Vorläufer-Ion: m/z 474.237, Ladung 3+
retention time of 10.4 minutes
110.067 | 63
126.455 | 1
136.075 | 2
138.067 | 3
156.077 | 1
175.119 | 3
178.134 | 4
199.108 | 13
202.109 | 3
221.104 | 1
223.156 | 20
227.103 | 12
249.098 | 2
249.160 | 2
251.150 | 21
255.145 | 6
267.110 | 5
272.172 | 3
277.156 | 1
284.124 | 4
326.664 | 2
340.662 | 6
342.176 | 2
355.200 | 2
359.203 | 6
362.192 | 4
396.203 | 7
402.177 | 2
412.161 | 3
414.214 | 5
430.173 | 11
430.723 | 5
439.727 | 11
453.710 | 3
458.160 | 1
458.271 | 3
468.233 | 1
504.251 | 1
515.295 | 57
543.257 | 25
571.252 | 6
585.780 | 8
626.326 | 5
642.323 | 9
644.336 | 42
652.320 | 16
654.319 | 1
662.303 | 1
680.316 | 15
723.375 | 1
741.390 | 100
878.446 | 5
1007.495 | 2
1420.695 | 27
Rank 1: HLYEHPEGVSPR
Match probability: 0.99
Modifications: none | Molecular formula: C63H93N19O19 | Theoretical neutral mass: 1419.6895 Da | Explained intensity: 84% | Stretches of unproven order: none
Ion assignments: 741.390 y7+ | 515.295 y5+ | 644.336 y6+ | 1420.695 precursor+ | 543.257 b4+ | 251.150 b2+ | 223.156 a2+ | 652.320 a5+ | 680.316 b5+ | 199.108 internal PE-CO | 227.103 internal PE | 439.727 y8++ | 430.173 internal YEH | 642.323 y11++ | 585.780 y10++ | 396.203 b3-H2O+ | 359.203 y3+ | 255.145 y2-NH3+ | 340.662 b5++ | 414.214 b3+ | 626.326 y6-H2O+ | 878.446 y8+ | 267.110 internal EH | 430.723 y8-H2O++ | 284.124 internal PEG | 362.192 y7-H2O++ | 453.710 b7++ | 412.161 internal YEH-H2O | 458.271 y4+ | 175.119 y1+ | 272.172 y2+ | 249.160 internal LY-CO | 249.098 internal EH-H2O | 342.176 y3-NH3+ | 136.075 Y immonium | 1007.495 y9+ | 504.251 y9++ | 723.375 y7-H2O+ | 662.303 b5-H2O+ | 277.156 internal LY | 468.233 precursor-H2O+++

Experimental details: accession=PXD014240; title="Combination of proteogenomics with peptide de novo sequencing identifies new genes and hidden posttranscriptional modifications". This sample is of Sordaria macrospora origin. Cleaved with trypsin.